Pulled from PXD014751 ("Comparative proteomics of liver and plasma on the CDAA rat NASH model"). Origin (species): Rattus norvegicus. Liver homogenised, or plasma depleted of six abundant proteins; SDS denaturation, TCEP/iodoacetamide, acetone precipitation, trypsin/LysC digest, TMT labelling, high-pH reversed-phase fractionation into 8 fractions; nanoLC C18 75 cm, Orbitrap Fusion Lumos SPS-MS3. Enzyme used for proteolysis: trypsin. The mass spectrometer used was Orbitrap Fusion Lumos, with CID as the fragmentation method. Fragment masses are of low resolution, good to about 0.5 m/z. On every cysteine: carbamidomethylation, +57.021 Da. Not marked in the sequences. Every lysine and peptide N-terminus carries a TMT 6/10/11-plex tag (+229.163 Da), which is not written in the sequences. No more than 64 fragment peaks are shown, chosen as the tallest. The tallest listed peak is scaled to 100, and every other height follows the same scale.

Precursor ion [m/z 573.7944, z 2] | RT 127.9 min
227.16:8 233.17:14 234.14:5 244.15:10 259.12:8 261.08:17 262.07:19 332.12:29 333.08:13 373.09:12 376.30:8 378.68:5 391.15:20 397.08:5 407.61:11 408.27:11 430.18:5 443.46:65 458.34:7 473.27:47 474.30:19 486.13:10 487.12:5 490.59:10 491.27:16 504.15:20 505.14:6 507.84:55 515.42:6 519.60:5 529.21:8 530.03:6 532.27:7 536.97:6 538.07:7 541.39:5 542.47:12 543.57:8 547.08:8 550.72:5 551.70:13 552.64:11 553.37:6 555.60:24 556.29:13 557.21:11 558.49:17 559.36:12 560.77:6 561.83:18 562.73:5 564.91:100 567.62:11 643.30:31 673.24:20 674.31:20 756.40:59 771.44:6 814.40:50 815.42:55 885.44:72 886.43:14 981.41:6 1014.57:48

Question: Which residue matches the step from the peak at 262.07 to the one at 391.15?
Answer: The distance between the peaks is 129.08, which fits the residue mass of glutamate (E), 129.04.

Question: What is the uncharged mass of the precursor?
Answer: That works out to 1145.574 Da: (m/z − 1.00728) × 2.

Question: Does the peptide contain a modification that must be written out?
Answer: No, there is none to report.

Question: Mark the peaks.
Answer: 262.07 -> y(2), 391.15 -> y(3), 504.15 -> y(4), 458.34 -> b(2), 643.30 -> b(4), 756.40 -> b(5), 885.44 -> b(6), 1014.57 -> b(7), 373.09 -> y(3)-H2O, 430.18 -> a(2), 564.91 -> prec-H2O(2+), 505.14 -> y(4) iso1, 886.43 -> b(6) iso1

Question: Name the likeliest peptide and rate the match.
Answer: DLGQIEEN
Estimated confidence: very strong
Could also be: -

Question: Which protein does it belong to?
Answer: Disco-interacting protein 2 homolog B (Dip2b, A0ABK0M0J6), residues 1017 to 1024.